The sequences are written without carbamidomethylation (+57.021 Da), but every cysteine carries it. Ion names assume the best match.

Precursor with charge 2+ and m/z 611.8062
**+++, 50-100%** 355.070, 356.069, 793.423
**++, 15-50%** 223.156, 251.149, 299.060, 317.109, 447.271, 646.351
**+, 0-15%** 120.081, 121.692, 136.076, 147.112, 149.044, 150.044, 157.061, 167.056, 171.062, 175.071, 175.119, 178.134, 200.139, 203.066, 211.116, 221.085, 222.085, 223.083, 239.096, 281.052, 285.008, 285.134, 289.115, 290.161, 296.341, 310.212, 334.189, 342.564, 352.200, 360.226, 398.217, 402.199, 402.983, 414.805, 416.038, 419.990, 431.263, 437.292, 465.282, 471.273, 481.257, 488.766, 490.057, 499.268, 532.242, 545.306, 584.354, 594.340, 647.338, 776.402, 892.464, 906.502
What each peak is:
mz,ion
120.08,Imm-F
147.11,y1
175.07,a2
203.07,b2
289.12,a3
317.11,b3
360.23,y3
431.26,y4
545.31,y5
646.35,y6
776.40,y7-NH3
793.42,y7
906.50,y8
Top hit: SDNIFTNANVK
Certainty: almost certain
Alternatives: none in contention
Mods: none
Molecular formula: C52H83N15O19
Calculated monoisotopic mass: 1221.5990 Da
Explained intensity: 26%
Backbone bonds with an ion: 8 of 10
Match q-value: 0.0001
Protein: 1-phosphatidylinositol 3-phosphate 5-kinase-like isoform X1 (LOC113498026, A0A7E5VZC6)
Location: 120-130
Observed mass: 1221.598 Da

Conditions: Species in the dataset: Spodoptera frugiperda and Trichoplusia ni. Sample details: strain: High Five; material: cells; extract: tryptic peptides, high pH reversed-phase prefractionated; method: MaxQuant Andromeda peak list, HCD FTMS. Protein digestion was performed with trypsin. Charge deconvolution was applied to those fragments whose charge was readable.